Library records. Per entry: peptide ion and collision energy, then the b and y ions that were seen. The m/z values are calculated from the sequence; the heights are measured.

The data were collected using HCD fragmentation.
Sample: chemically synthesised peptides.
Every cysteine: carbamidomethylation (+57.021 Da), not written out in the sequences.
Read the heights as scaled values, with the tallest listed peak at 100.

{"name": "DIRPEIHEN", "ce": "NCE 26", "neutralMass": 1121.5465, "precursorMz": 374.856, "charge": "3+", "peaks": [[133.061, 9, "y1"], [193.113, 7, "b3++"], [229.118, 3, "b2"], [262.103, 4, "y2"], [369.674, 20, "y6++"], [385.219, 10, "b3"], [399.162, 14, "y3"], [431.233, 3, "b7++"], [447.725, 100, "y7++"], [495.754, 10, "b8++"], [504.267, 17, "y8++"], [512.246, 9, "y4"], [611.315, 6, "b5"], [641.289, 4, "y5"], [724.399, 11, "b6"], [738.342, 7, "y6"]]}

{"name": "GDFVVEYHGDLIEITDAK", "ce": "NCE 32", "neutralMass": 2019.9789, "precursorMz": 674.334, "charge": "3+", "peaks": [[147.113, 59, "y1"], [173.056, 18, "b2"], [218.150, 81, "y2"], [320.124, 100, "b3"], [333.177, 25, "y3"], [419.193, 22, "b4"], [434.225, 42, "y4"], [547.309, 34, "y5"], [606.317, 83, "y11++"], [647.304, 8, "b6"], [676.351, 67, "y6"], [687.849, 49, "y12++"], [752.370, 42, "y13++"], [789.435, 26, "y7"], [801.904, 91, "y14++"], [851.438, 44, "y15++"], [902.519, 17, "y8"], [924.973, 10, "y16++"], [947.426, 8, "b8"], [1017.546, 13, "y9"], [1074.568, 76, "y10"], [1119.474, 12, "b10"], [1211.627, 20, "y11"], [1232.558, 17, "b11"], [1374.690, 10, "y12"]]}

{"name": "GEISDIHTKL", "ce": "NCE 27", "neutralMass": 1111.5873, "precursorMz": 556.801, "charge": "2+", "peaks": [[132.102, 2, "y1"], [187.071, 47, "b2"], [260.197, 10, "y2"], [300.155, 17, "b3"], [361.245, 14, "y3"], [363.711, 1, "y6++"], [387.187, 6, "b4"], [407.227, 9, "y7++"], [463.769, 57, "y8++"], [491.254, 7, "b9++"], [498.303, 17, "y4"], [502.214, 5, "b5"], [528.290, 4, "y9++"], [611.388, 15, "y5"], [615.298, 3, "b6"], [726.414, 20, "y6"], [752.357, 9, "b7"], [813.446, 100, "y7"], [853.405, 6, "b8"], [926.531, 41, "y8"], [981.500, 3, "b9"]]}

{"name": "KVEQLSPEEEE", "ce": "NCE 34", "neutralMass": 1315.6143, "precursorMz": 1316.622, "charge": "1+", "peaks": [[148.060, 6, "y1"], [228.171, 7, "b2"], [277.103, 2, "y2"], [357.213, 10, "b3"], [406.146, 7, "y3"], [485.272, 17, "b4"], [535.188, 2, "y4"], [598.356, 52, "b5"], [632.241, 92, "y5"], [685.388, 100, "b6"], [719.273, 29, "y6"], [782.441, 6, "b7"], [832.357, 4, "y7"], [911.483, 18, "b8"], [960.416, 3, "y8"], [1040.526, 17, "b9"], [1089.458, 3, "y9"], [1169.568, 16, "b10"]]}

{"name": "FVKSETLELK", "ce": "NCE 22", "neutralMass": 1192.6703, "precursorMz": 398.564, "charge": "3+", "peaks": [[147.113, 18, "y1"], [231.639, 1, "b4++"], [247.144, 14, "b2"], [251.665, 10, "y4++"], [260.197, 42, "y2"], [296.160, 9, "b5++"], [302.189, 9, "y5++"], [346.684, 16, "b6++"], [375.239, 1, "b3"], [389.239, 39, "y3"], [403.226, 2, "b7++"], [462.271, 2, "b4"], [467.748, 4, "b8++"], [474.274, 100, "y8++"], [502.324, 47, "y4"], [523.808, 92, "y9++"], [591.314, 10, "b5"], [603.371, 22, "y5"], [692.361, 25, "b6"], [732.414, 3, "y6"], [805.445, 5, "b7"], [819.446, 26, "y7"], [934.488, 5, "b8"], [947.541, 1, "y8"]]}

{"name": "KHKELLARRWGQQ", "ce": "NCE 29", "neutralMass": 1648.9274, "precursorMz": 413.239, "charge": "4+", "peaks": [[147.076, 18, "y1"], [197.632, 1, "b3++"], [262.153, 4, "b4++"], [266.161, 11, "b2"], [318.695, 7, "b5++"], [375.237, 2, "b6++"], [394.256, 2, "b3"], [451.241, 17, "y7++"], [459.274, 9, "b11+++"], [462.265, 6, "y11+++"], [501.960, 25, "b12+++"], [507.783, 43, "y8++"], [507.951, 100, "y12+++"], [523.299, 2, "b4"], [564.325, 35, "y9++"], [628.847, 27, "y10++"], [692.894, 10, "y11++"]]}

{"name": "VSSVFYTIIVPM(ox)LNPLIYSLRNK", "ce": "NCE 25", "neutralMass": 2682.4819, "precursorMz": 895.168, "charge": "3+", "peaks": [[147.113, 3, "y1"], [187.108, 14, "b2"], [261.156, 2, "y2"], [274.140, 14, "b3"], [309.190, 2, "y5++"], [373.208, 15, "b4"], [520.277, 15, "b5"], [552.332, 5, "y9++"], [609.354, 2, "y10++"], [617.373, 4, "y5"], [683.340, 9, "b6"], [780.436, 16, "y6"], [784.388, 6, "b7"], [787.940, 100, "y13++"], [837.474, 41, "y14++"], [893.520, 5, "y7"], [894.016, 68, "y15++"], [897.472, 6, "b8"], [950.558, 26, "y16++"], [1001.082, 40, "y17++"], [1010.556, 4, "b9"], [1082.614, 33, "y18++"], [1103.657, 8, "y9"], [1109.624, 3, "b10"], [1206.677, 5, "b11"], [1217.700, 3, "y10"], [1249.198, 2, "y21++"], [1574.872, 14, "y13"], [1673.941, 3, "y14"]]}

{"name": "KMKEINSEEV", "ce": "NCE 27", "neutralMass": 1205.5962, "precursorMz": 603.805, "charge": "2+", "peaks": [[118.086, 13, "y1"], [247.129, 18, "y2"], [260.143, 9, "b2"], [388.238, 9, "b3"], [480.745, 24, "b8++"], [517.280, 7, "b4"], [545.266, 100, "b9++"], [577.246, 5, "y5"], [630.364, 17, "b5"], [744.407, 23, "b6"], [831.439, 12, "b7"], [947.468, 12, "y8"], [960.482, 70, "b8"], [1078.509, 18, "y9"], [1089.525, 28, "b9"]]}

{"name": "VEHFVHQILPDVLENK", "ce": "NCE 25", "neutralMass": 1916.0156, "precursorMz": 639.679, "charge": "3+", "peaks": [[147.113, 4, "y1"], [229.118, 2, "b2"], [261.156, 100, "y2"], [359.193, 1, "y6++"], [366.177, 2, "b3"], [375.190, 1, "b6++"], [390.198, 1, "y3"], [407.719, 11, "y7++"], [439.219, 26, "b7++"], [464.261, 3, "y8++"], [495.761, 29, "b8++"], [503.282, 1, "y4"], [513.246, 1, "b4"], [552.303, 19, "b9++"], [584.832, 1, "y10++"], [602.351, 2, "y5"], [612.314, 1, "b5"], [653.362, 2, "y11++"], [658.343, 2, "b11++"], [702.896, 1, "y12++"], [707.878, 2, "b12++"], [717.378, 1, "y6"], [749.373, 3, "b6"], [764.420, 1, "b13++"], [776.430, 2, "y13++"], [814.430, 31, "y7"], [828.941, 1, "b14++"], [844.960, 6, "y14++"], [877.432, 2, "b7"], [909.481, 1, "y15++"], [927.515, 7, "y8"], [990.516, 2, "b8"], [1040.599, 3, "y9"], [1103.600, 4, "b9"], [1168.657, 1, "y10"]]}

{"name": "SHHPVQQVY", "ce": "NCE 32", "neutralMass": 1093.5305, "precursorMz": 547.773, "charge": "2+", "peaks": [[182.081, 59, "y1"], [225.098, 17, "b2"], [279.643, 3, "b5++"], [281.150, 23, "y2"], [343.672, 46, "b6++"], [362.157, 55, "b3"], [407.701, 100, "b7++"], [457.236, 18, "b8++"], [459.210, 4, "b4"], [558.278, 36, "b5"], [686.337, 51, "b6"], [814.395, 74, "b7"], [913.464, 14, "b8"]]}

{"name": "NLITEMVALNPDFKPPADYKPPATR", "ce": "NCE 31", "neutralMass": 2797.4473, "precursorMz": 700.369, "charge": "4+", "peaks": [[175.119, 12, "y1"], [228.134, 78, "b2"], [271.158, 8, "y5++"], [276.167, 7, "y2"], [341.218, 48, "b3"], [416.737, 10, "y7++"], [442.266, 8, "b4"], [444.257, 7, "y4"], [541.309, 49, "y5"], [558.296, 5, "y10++"], [567.298, 19, "y15+++"], [571.309, 4, "b5"], [605.313, 19, "y16+++"], [606.822, 60, "y11++"], [666.686, 13, "y18+++"], [670.870, 10, "y12++"], [699.709, 16, "y19+++"], [702.349, 6, "b6"], [743.389, 19, "y20+++"], [744.404, 18, "y13++"], [786.403, 12, "y21+++"], [820.086, 21, "y22+++"], [832.468, 10, "y7"], [850.444, 100, "y15++"], [857.781, 6, "y23+++"], [872.455, 6, "b8"], [895.475, 6, "y24+++"], [907.465, 52, "y16++"], [964.007, 22, "y17++"], [999.526, 32, "y18++"], [1049.060, 7, "y19++"], [1114.580, 7, "y20++"], [1115.584, 7, "y10"], [1212.637, 34, "y11"]]}